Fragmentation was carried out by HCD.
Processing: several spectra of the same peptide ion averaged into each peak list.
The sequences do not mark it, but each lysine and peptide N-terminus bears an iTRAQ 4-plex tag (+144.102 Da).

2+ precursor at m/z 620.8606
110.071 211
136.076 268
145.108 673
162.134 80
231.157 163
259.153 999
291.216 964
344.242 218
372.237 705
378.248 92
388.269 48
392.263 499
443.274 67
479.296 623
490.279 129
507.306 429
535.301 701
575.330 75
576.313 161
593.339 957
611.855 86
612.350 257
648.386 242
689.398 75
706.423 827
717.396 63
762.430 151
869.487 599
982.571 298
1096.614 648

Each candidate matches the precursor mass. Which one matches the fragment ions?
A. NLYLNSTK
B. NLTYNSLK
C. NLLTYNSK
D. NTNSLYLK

Candidate A, NLYLNSTK.

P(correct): 99%
Fragment annotation: 136.08 is immonium Y, 145.11 is cleaved tag, 231.16 is a1, 259.15 is b1, 291.22 is y1, 344.24 is a2, 372.24 is b2, 392.26 is y2, 479.30 is y3, 507.31 is a3, 535.30 is b3, 575.33 is y4-H2O, 576.31 is y4-NH3, 593.34 is y4, 611.86 is p-H2O(2+), 612.35 is p-NH3(2+), 648.39 is b4, 689.40 is y5-NH3, 706.42 is y5, 762.43 is b5, 869.49 is y6, 982.57 is y7